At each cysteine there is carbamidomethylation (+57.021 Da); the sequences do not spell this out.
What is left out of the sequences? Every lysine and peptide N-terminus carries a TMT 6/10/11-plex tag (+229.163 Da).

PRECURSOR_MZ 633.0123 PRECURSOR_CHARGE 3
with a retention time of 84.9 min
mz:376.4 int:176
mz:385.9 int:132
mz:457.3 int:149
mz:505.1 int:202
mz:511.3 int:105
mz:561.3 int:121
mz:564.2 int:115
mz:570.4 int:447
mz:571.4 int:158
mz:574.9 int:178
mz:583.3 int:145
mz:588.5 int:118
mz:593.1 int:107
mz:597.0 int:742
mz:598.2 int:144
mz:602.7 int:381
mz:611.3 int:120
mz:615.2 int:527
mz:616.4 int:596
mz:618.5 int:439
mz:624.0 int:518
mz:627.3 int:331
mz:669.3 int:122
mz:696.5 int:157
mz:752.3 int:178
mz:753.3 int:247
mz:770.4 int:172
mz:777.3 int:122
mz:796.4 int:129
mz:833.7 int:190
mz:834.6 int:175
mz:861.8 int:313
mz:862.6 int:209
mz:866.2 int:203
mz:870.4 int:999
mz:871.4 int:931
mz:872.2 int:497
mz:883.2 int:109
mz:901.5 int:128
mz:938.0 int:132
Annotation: y6^2+ or b5^2+ (385.9), b2 (457.3), y4 (505.1), y9^2+ or b8^2+ (564.2), b3 (570.4), b3 iso1 (571.4), y10^2+ or y5-H2O (615.2), b9-H2O^2+ (624.0), precursor-H2O^3+ (627.3), b4 (669.3), y6-H2O (752.3), b5 or y6 (770.4), y13^2+ (777.3), b12^2+ (833.7), b13^2+ (861.8), b6 (901.5)
Assignment: NLLVTMLIDQLCGR with a sodium ion in place of a proton (+21.982 Da); the site is not settled
Match confidence: 0.90
Alternative assignments: none
Source protein: Acetyl-CoA carboxylase 1 (ACACA, Q13085); Position in protein: 1038-1051; Precursor neutral mass: 1896.015 Da

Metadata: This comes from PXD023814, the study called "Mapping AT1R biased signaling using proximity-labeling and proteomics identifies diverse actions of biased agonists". This sample is of Homo sapiens origin. The proteins had been digested by trypsin. Spectra were acquired by CID fragmentation. Fragment tolerance: 0.5 m/z.